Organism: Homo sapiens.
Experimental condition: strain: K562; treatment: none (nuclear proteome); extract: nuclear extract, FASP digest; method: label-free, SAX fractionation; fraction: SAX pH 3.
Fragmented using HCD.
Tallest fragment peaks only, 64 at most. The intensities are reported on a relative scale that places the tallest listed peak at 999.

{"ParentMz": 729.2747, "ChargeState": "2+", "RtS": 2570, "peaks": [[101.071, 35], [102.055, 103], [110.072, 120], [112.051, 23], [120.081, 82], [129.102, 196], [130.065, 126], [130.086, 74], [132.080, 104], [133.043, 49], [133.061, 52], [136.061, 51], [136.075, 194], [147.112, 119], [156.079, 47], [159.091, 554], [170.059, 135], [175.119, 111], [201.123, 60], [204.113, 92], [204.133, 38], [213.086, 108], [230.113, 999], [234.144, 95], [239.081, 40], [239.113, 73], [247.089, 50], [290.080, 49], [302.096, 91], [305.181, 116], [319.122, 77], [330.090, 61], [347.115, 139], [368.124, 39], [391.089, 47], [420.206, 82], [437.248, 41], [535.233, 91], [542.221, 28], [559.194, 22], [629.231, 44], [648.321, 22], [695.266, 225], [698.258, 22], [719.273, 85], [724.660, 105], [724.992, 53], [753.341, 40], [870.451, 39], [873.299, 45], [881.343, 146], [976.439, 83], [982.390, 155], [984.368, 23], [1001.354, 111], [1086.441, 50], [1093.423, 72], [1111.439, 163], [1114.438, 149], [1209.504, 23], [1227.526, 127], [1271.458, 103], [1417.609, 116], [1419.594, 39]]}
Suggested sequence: WC(cam)ETWC(cam)DDASK
ID confidence: very high, 99%
Next best: nothing close
Modifications: carbamidomethylation on C2 and carbamidomethylation on C6
Monoisotopic mass: 1456.5388 Da
Explained intensity: 41%
Protein's organism: Homo sapiens
Observed mass: 1456.535 Da
Residues the ladder does not order: none
Matched peaks: 102.055 [imm. E], 129.102 [y1-H2O+], 130.086 [y1-NH3+], 133.043 [imm. C(cam)], 147.112 [y1+], 159.091 [imm. W], 234.144 [y2+], 302.096 [int DDA], 305.181 [y3+], 319.122 [a2+], 347.115 [b2+], 391.089 [int C(cam)DD], 420.206 [y4+], 535.233 [y5+], 559.194 [b4-H2O+], 695.266 [y6+], 881.343 [y7+], 982.390 [y8+], 1093.423 [y9-H2O+], 1111.439 [y9+], 1271.458 [y10+]